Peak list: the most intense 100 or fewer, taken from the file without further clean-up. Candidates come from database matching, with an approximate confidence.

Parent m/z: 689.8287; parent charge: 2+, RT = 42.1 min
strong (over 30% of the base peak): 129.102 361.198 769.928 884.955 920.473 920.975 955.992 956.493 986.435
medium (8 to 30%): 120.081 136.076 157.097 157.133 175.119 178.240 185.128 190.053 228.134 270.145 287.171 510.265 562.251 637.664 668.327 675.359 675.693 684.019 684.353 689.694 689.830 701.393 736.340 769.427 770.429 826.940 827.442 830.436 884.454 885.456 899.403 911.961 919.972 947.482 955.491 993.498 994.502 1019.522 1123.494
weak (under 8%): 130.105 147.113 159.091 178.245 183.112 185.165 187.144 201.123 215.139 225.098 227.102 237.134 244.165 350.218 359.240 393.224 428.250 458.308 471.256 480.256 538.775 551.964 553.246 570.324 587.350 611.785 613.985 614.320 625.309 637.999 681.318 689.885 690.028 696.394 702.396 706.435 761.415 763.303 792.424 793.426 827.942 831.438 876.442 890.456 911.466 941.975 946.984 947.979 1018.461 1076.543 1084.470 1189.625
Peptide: [+43.0058]-LVHSYPYDWR, probability 70%
Precursor neutral mass: 1377.643 Da
Explained peaks: 129.10 a1, 130.11 a1 isotope, 136.08 imm. Y, 157.10 b1, 159.09 imm. W, 175.12 y1, 361.20 y2, 393.22 b3, 480.26 b4, 553.25 y8-H2O²⁺, 562.25 y8²⁺, 611.79 y9²⁺, 625.31 b5-H2O, 681.32 prec-NH3²⁺, 689.83 prec²⁺, 736.34 y5, 899.40 y6, 986.44 y7, 1018.46 b8, 1123.49 y8

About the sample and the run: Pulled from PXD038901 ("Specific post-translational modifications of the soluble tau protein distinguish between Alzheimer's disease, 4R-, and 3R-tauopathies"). Organism: Homo sapiens. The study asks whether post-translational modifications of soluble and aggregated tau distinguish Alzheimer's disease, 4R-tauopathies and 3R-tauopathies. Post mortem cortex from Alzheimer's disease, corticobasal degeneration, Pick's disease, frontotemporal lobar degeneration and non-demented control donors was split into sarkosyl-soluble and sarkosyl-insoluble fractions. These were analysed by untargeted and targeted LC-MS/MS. Enzyme used for proteolysis: trypsin. Which instrument and fragmentation? Orbitrap Fusion Lumos and HCD.